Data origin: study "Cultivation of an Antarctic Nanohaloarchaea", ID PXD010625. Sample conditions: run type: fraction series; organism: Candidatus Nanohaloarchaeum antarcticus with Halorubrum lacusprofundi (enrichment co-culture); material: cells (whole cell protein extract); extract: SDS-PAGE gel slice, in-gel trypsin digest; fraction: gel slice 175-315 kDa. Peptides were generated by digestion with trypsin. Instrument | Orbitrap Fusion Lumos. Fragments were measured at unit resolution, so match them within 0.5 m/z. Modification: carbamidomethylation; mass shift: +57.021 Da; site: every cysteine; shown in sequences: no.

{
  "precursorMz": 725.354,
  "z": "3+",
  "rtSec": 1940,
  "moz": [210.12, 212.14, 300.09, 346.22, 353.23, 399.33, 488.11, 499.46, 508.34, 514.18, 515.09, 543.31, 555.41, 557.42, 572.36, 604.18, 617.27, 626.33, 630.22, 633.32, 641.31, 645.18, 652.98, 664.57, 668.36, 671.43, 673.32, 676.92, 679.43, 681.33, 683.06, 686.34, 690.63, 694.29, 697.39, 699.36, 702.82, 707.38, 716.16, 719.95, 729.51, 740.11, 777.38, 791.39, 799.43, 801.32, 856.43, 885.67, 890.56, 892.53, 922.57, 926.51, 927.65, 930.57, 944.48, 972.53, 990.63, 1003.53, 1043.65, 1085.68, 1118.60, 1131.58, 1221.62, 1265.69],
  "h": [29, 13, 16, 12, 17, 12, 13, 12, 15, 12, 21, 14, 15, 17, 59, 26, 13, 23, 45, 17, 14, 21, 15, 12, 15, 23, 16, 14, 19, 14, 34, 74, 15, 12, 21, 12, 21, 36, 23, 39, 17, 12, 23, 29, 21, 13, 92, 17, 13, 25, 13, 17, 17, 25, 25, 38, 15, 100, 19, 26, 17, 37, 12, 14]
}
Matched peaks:
mz,ion
346.22,y3
572.36,y5
799.43,y7
856.43,y8
1003.53,y9
1131.58,y10
673.32,y12²⁺
300.09,b3
399.33,b4
944.48,b10
1043.65,b11
557.42,y10-H2O²⁺
707.38,y13-H2O²⁺
679.43,b14-H2O²⁺
668.36,b7-H2O or y6-H2O
686.34,y6 or b7
Possible peptides:
1) EIGVETGGSNVQFGINPENGR: very strong, 99%
Modified residues: none | Chemical formula: C91H144N28O34 | Theoretical neutral mass: 2173.0400 Da | Intensity explained: 38% | Backbone bonds with an ion: 10 of 20 | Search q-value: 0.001 | Order not fixed by the main ion series: E1-G3, E5-S9, I15-N16, P17-E18, N19-R21